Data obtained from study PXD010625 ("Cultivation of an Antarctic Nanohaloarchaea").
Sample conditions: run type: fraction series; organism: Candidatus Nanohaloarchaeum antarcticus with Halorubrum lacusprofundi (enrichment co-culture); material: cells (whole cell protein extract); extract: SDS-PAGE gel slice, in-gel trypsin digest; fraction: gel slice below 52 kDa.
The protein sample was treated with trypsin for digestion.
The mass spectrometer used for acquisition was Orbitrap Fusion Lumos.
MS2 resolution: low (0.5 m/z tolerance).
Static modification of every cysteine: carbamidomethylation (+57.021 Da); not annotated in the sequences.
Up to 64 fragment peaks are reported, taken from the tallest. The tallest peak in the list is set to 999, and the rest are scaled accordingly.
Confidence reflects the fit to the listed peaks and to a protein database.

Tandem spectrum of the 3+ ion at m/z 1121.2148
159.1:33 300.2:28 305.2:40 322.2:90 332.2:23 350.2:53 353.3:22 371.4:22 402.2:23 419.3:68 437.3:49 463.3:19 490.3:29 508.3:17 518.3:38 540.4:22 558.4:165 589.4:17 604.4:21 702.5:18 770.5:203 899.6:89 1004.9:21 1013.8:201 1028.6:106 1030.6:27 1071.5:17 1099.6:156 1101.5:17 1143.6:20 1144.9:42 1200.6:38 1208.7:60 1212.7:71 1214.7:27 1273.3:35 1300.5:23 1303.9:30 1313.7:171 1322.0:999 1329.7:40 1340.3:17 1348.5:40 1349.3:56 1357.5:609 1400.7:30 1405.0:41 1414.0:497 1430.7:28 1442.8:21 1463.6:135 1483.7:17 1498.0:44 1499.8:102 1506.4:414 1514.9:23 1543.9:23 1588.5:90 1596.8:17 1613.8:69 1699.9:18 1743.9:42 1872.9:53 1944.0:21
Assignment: WYSVLAPEQFDRQELGETLAEEPDQVVGR - 0.99
Chemical formula: C149H225N39O50
Theoretical neutral mass: 3360.6262 Da
Error: -1.1 ppm
Matched intensity: 82%
Cleavages seen: 19 of 28
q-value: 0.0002
Explained peaks:
  322.2 a2
  332.2 b2-H2O
  350.2 b2
  419.3 b3-H2O
  437.3 b3
  518.3 b4-H2O
  540.4 y5-H2O
  558.4 y5
  702.5 b6-H2O
  770.5 y7
  899.6 y8
  1013.8 y18++
  1028.6 y9
  1099.6 y10
  1144.9 y20++
  1208.7 y21++
  1212.7 y11
  1273.3 y22++
  1313.7 y12
  1322.0 y23++
  1357.5 y24++
  1405.0 y25-H2O++
  1414.0 y25++
  1442.8 y13
  1463.6 y26++
  1498.0 y27-H2O++
  1499.8 y14
  1506.4 y27++
  1588.5 y28++